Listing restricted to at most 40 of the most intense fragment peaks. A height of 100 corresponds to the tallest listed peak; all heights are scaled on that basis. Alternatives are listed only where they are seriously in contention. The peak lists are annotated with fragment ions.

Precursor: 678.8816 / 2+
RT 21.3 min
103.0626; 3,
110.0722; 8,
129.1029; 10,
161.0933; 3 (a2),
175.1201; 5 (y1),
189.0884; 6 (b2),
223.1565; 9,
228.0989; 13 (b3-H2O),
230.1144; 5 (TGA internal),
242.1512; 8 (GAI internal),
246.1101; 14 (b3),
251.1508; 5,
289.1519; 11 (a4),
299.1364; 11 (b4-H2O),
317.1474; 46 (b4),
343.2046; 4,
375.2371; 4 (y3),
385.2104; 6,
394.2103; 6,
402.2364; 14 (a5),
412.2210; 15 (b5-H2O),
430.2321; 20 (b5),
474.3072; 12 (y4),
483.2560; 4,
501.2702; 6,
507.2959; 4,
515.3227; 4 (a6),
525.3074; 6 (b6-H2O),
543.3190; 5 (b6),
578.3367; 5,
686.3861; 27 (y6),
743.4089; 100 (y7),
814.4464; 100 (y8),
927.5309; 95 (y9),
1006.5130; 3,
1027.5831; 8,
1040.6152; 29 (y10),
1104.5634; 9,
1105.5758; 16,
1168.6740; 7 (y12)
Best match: STGAILAGPDVVTR
Chance of being right: 0.99
Modified residues: none
Calculated monoisotopic mass: 1355.7409 Da
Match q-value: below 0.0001
Protein's organism: Acididesulfobacillus acetoxydans
Observed mass: 1355.749 Da
Order not shown by the fragments: S1-T2, P9-D10, V12-T13

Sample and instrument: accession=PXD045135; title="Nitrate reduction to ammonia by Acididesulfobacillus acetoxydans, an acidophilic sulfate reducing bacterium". The material is from Acididesulfobacillus acetoxydans. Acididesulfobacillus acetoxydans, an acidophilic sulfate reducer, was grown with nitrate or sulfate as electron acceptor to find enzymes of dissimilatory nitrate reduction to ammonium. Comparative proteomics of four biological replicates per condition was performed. Conditions of this sample: strain: DSM 29876; material: cells; medium: anoxic basal medium with glycerol and yeast extract; time: mid-exponential phase; treatment: nitrate as electron acceptor (20 mM nitrate). The protease used was trypsin. MS instrument: Orbitrap Exploris 480 | fragmentation: HCD.